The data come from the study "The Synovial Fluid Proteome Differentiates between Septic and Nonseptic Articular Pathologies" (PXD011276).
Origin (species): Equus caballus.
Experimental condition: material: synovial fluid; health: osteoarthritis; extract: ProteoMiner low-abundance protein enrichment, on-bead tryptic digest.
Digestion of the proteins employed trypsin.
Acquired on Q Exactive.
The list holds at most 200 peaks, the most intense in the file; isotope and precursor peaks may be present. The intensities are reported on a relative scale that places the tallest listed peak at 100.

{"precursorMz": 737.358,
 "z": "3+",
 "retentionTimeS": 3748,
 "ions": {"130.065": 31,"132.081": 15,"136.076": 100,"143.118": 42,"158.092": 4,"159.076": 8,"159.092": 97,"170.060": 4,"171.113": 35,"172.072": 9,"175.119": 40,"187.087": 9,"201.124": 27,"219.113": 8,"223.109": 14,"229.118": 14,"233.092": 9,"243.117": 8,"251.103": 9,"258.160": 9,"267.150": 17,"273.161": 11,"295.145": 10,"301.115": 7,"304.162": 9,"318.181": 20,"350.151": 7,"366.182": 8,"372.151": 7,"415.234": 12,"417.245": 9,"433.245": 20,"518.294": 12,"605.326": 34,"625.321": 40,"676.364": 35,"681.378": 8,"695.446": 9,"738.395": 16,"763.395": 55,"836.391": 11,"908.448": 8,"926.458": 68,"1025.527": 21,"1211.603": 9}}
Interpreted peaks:
175.119,y1
304.162,y2
417.245,y3
518.294,y4
605.326,y5
676.364,y6
763.395,y7
926.458,y8
1025.527,y9
1211.603,y10
171.113,b2
318.181,b3
836.391,b8
158.092,y1-NH3
908.448,y8-H2O
143.118,a2
159.076,internal SA
172.072,internal GN
219.113,internal FA
223.109,internal YS-CO
233.092,internal YS-H2O
251.103,internal YS
267.150,internal FF-CO
295.145,internal FF
301.115,internal GNE
350.151,internal YW
366.182,internal FFA
372.151,internal AGNE
136.076,Imm-Y
159.092,Imm-W
Call: AVFFAGNEYWVYSASTLER (99%)
Formula: C104H144N24O30
Theoretical neutral mass: 2209.0480 Da
Matched intensity: 76%
Cleavages seen: 13 of 18
Measured neutral mass: 2209.052 Da
Order taken from the database: A1-V2, F4-E8